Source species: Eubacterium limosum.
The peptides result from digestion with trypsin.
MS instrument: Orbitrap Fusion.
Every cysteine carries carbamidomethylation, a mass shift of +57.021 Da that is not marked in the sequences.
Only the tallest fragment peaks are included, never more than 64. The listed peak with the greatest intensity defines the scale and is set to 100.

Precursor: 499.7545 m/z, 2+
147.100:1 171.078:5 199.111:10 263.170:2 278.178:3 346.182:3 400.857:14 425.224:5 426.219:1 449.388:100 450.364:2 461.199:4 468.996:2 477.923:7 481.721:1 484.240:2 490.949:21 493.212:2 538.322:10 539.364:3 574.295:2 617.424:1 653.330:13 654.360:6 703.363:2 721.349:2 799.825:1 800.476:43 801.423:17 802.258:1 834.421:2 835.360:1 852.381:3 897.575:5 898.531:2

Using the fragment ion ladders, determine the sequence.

The precursor ion (m/z 499.7545, charge 2+) has a neutral mass of 997.494 Da.

y fragments, read from the C-terminus, starting with one water and one proton (19.018):
y? 425.224: +406.206 = a gap of unknown composition
y? 538.322: +113.098 = L/I
y? 653.330: +115.008 = D
Delta (MH+ - last y): 345.17 = a gap of unknown composition

b series read N-terminus first; origin at a proton (1.007):
b2 199.111: +198.104 = possibly P + T
b3 346.182: +147.071 = F
b4 461.199: +115.017 = D
b5 574.295: +113.096 = L/I
b6 721.349: +147.054 = F
b7 852.381: +131.032 = M
End of the b ladder to MH+ - H2O: 128.11 = K

From these steps alone: [198.104 Da]FDLFMK. Any L could be I.

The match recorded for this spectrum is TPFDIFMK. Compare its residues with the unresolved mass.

198.104 = TP (calculated 198.100)
Calculated mass 997.494 Da; observed 997.494 Da.

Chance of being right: 0.99
Ion assignments: 199.11 -> b2; 346.18 -> b3; 425.22 -> y3; 461.20 -> b4; 538.32 -> y4; 574.30 -> b5; 653.33 -> y5; 703.36 -> b6-H2O; 721.35 -> b6; 834.42 -> b7-H2O; 852.38 -> b7